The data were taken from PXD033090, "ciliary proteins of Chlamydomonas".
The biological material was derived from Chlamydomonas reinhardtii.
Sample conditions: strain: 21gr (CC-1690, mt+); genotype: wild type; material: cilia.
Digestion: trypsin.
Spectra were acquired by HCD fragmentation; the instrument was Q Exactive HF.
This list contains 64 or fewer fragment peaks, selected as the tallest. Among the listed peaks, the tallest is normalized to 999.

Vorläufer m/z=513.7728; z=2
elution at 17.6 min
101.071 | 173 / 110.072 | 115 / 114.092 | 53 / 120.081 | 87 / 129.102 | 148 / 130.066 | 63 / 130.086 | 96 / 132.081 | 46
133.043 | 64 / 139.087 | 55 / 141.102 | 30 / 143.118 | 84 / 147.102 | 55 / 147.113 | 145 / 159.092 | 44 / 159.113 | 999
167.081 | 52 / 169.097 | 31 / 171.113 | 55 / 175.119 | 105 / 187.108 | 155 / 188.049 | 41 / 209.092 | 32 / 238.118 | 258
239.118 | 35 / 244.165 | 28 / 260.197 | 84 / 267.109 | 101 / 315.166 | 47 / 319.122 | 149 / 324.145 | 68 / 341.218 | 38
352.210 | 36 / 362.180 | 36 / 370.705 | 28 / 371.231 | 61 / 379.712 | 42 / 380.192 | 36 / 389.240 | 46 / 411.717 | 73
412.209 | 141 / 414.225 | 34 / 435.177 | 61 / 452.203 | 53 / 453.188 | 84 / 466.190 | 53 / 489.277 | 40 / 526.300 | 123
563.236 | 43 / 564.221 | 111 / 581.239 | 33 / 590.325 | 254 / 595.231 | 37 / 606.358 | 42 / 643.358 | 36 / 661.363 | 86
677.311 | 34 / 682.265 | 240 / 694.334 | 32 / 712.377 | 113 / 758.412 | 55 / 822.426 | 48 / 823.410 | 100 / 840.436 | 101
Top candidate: SVQWHELK
Certainty: confident
Modified residues: none; Monoisotopic mass: 1025.5294 Da; Precursor mass error: +1.6 ppm; Species: Chlamydomonas reinhardtii; Precursor neutral mass: 1025.531 Da; Order not shown by the fragments: S1-V2
Marked peaks: imm. Q at 101.071, imm. H at 110.072, y(1)-H2O at 129.102, y(1)-NH3 at 130.086, y(1) at 147.113, imm. W at 159.092, a(2) at 159.113, b(2)-H2O at 169.097, b(2) at 187.108, y(2) at 260.197, HE internal at 267.109, b(3) at 315.166, WH internal at 324.145, HEL-H2O internal at 362.180, y(3)-H2O at 371.231, HEL internal at 380.192, y(3) at 389.240, y(6)-H2O^2+ at 411.717, y(6)-NH3^2+ at 412.209, WHE-H2O internal at 435.177, QWH internal at 452.203, WHE internal at 453.188, y(4) at 526.300, y(5) at 712.377, y(6)-H2O at 822.426, y(6)-NH3 at 823.410, y(6) at 840.436